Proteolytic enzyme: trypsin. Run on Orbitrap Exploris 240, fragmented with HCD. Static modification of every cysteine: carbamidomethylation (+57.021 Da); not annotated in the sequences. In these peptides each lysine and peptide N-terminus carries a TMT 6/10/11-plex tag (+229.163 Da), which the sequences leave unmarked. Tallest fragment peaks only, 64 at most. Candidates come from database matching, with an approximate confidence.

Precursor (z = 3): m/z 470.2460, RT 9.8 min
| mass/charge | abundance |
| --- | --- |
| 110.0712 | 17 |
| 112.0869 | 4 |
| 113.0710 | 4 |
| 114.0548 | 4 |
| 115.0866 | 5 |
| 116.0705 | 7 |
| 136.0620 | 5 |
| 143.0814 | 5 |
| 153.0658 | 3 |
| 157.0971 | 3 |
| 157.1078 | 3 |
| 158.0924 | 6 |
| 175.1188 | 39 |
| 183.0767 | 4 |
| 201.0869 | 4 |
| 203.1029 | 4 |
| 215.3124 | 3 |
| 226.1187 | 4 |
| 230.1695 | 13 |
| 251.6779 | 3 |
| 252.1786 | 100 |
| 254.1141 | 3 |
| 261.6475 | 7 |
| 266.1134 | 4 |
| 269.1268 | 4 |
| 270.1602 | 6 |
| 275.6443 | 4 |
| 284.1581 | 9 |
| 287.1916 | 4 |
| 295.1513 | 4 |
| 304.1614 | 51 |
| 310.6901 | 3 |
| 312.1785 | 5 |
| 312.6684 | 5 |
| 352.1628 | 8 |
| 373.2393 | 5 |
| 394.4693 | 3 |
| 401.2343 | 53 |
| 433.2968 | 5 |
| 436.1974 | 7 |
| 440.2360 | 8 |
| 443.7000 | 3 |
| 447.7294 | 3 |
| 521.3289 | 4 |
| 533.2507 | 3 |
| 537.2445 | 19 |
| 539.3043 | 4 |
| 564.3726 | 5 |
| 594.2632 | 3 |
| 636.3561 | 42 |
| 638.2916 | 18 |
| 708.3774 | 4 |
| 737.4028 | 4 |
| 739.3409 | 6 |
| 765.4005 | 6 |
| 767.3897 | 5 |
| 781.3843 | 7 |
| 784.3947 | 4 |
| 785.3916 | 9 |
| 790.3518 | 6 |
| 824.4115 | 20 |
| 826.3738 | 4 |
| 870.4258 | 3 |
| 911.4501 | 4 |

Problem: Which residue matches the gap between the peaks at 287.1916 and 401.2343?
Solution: That is a gap of 114.0427, so it matches asparagine (N) (residue mass 114.0429).

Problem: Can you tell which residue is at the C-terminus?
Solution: Arginine (R).

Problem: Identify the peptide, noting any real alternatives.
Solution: GNPSGGGNVQHR, confident, 99%

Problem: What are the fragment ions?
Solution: 175.1188 y1, 312.1785 y2, 440.2360 y3, 539.3043 y4, 767.3897 y7, 824.4115 y8, 911.4501 y9, 287.1916 b1, 401.2343 b2, 870.4258 b8, 157.1078 y1-H2O, 158.0924 y1-NH3, 295.1513 y2-NH3, 373.2393 a2, 110.0712 Imm-H, 112.0869 Imm-R-NH3, 230.1695 intact tag

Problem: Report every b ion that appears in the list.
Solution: b1, b2 and b8.

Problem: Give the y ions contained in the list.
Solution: y1, y2, y3, y4, y7, y8 and y9.

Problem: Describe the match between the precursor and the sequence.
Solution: Referenced to the computed m/z of 470.2463, the error is -0.6 ppm.

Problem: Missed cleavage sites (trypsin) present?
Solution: No.